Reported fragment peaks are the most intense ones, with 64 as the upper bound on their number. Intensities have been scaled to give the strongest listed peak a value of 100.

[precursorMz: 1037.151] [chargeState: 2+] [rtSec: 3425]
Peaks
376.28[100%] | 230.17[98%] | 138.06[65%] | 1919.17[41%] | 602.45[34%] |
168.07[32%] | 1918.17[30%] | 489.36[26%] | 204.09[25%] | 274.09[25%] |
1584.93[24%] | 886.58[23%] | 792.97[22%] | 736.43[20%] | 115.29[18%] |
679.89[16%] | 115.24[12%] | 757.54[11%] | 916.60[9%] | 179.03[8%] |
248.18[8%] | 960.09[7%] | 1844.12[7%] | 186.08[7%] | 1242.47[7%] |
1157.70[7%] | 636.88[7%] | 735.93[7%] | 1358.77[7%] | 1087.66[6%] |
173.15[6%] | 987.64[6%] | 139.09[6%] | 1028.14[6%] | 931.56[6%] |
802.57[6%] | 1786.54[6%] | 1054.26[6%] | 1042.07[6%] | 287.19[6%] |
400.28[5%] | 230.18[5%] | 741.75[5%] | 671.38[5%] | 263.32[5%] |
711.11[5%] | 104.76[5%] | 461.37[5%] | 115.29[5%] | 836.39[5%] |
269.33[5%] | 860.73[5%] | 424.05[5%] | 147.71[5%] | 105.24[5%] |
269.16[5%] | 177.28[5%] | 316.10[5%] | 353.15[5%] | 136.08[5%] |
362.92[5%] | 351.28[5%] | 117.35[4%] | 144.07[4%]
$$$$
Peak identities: [(376.28, "y1"), (489.36, "y2"), (602.45, "y3"), (802.57, "y5"), (916.60, "y6"), (987.64, "y7"), (287.19, "b1"), (400.28, "b2"), (757.54, "b3"), (886.58, "b4"), (1157.70, "b7"), (1358.77, "b9"), (679.89, "b9++"), (736.43, "b10++"), (1584.93, "b11"), (792.97, "b11++"), (671.38, "b9-NH3++"), (1028.14, "p-H2O++"), (230.17, "whole tag")]
Likeliest peptide: (+229.16)-GIK(+229.16)EEAANSILIK(+229.16)
P(correct): 0.99
Next best: n/a
Elemental formula: C85[13C]12H168N19[15N]3O26
Theoretical neutral mass: 2072.2814 Da
Intensity explained: 49%
Cleavages seen: 11 of 12

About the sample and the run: Proteolytic enzyme: trypsin. The fragmentation method was HCD, and the measurements were made on Q Exactive.